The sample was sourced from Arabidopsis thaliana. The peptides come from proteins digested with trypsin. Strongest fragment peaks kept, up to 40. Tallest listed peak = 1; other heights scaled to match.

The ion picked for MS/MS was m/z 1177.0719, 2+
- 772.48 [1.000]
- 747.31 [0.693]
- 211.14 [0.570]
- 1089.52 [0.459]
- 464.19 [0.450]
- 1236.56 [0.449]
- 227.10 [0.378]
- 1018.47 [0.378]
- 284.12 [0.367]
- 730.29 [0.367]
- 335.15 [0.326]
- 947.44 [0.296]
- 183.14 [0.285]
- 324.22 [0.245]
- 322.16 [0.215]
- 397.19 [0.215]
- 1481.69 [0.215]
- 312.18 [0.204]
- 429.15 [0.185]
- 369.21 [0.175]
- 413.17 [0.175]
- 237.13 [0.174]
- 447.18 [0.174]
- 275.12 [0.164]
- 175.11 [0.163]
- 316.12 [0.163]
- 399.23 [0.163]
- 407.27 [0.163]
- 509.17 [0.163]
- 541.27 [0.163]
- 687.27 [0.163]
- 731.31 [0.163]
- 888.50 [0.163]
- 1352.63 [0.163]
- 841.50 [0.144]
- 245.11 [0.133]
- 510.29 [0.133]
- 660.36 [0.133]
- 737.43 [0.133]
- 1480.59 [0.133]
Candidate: VGEPILTYEDFAASLPADEC(cam)R (90%)
Chemical formula: C103H157N25O36S | Mass error: +14.8 ppm | Order taken from the database: V1-D10, F11-A12, S14-L15, P16-D18, C20-R21
Peak labels: 284.12 [internal GEP], 335.15 [y2], 369.21 [internal ASLP], 464.19 [y3], 730.29 [y6-NH3], 747.31 [y6], 947.44 [y8], 1018.47 [y9], 1236.56 [y11]